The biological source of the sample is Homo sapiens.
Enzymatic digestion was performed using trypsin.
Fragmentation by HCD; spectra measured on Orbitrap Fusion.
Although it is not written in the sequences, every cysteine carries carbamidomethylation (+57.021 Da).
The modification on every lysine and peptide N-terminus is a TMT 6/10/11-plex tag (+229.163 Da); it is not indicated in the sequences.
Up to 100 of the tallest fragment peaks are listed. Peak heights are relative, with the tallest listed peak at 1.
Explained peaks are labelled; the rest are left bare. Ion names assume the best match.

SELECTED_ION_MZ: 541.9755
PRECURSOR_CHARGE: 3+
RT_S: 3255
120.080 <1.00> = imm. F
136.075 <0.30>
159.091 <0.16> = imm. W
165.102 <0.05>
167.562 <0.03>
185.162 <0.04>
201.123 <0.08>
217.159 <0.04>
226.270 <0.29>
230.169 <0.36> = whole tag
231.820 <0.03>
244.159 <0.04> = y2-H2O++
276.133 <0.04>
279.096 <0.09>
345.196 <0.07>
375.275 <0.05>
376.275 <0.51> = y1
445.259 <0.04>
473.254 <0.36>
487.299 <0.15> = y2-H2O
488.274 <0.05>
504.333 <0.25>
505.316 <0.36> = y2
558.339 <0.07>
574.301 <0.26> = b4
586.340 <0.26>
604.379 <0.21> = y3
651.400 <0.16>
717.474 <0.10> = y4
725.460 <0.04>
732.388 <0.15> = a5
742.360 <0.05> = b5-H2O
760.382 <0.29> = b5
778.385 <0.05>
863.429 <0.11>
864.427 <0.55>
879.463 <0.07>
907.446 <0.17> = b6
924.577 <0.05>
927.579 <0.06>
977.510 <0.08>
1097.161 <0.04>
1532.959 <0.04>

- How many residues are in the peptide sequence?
  10 amino acid residues.

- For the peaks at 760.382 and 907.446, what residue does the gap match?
  Between the peaks lies a gap of 147.064, matching phenylalanine (F), for which the residue mass is 147.068.

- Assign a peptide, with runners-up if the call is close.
  * AGESWFLVEK (99%)

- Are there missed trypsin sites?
  None present.

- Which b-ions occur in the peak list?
  b4, b5 and b6.